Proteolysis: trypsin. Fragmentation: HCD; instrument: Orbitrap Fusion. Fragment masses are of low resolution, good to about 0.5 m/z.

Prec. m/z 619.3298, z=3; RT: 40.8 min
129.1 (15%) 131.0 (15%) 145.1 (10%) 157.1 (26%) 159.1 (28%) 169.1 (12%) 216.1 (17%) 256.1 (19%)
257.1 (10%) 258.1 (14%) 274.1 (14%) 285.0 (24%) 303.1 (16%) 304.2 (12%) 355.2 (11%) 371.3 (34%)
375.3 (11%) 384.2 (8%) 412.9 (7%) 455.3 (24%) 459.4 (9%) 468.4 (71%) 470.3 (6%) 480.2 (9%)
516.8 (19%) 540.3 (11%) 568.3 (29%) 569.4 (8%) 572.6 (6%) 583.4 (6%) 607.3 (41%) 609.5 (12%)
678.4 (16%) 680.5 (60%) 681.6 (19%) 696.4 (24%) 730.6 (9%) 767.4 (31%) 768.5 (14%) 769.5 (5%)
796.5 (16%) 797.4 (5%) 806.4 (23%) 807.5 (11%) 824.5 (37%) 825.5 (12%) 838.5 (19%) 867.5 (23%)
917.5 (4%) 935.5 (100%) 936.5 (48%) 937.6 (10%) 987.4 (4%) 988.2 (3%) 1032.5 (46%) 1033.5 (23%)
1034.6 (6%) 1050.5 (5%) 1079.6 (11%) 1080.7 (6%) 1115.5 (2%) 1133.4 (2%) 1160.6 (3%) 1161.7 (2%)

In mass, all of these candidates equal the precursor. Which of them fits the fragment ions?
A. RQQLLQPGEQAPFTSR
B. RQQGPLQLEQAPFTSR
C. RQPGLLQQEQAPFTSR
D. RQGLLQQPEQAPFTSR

Answer: D (RQGLLQQPEQAPFTSR).

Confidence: near certain, 99%
Peak labels: a1 (129.1); y1-H2O (157.1); b7++ (412.9); b4 (455.3); y8-H2O++ (459.4); y8++ (468.4); y9++ or b9-H2O++ (516.8); a5 (540.3); b5 (568.3); b5 13C (569.4); y5 (607.3); y6 (678.4); b6 (696.4); a7 (796.5); y7 (806.4); y7 13C (807.5); b7 (824.5); b7 13C (825.5); y8-H2O (917.5); y8 (935.5); y8 13C (936.5); y9 (1032.5); y9 13C (1033.5); b9 (1050.5); y10 (1160.6)